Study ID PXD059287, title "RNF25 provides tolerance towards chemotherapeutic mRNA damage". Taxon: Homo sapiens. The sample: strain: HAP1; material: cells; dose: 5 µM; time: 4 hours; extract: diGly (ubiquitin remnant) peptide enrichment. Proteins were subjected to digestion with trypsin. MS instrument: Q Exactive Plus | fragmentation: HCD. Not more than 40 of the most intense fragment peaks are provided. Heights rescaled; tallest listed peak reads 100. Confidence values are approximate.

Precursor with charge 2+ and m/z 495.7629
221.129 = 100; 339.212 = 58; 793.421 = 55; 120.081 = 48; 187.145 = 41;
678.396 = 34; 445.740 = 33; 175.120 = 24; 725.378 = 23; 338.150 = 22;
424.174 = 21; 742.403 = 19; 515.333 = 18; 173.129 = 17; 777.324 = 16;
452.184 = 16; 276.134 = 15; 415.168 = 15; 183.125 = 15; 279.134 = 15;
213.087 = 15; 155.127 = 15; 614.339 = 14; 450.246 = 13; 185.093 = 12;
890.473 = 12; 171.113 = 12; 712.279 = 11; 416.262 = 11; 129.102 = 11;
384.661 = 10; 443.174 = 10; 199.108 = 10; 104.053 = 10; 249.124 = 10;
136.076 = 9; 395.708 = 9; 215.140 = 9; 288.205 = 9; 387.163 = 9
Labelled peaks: 155.13 y1 +K(+8.01); 339.21 y3 +PS; 614.34 y5 +FQ; 742.40 y6 +Q; 249.12 b2 +TF; 450.25 y4-NH3; 725.38 y6-NH3; 221.13 a2; 120.08 imm. F
Best hit: TFQFQPSK(+8.01) - 0.98
Mods: a heavy SILAC label on K8
Formula: C40[13C]6H67N9[15N]2O13
Calculated monoisotopic mass: 989.5062 Da
Cleavages seen: 4 of 7
From protein: Scavenger receptor class B member 1 (SCARB1, Q8WTV0)
Location: 118-125
Measured neutral mass: 989.511 Da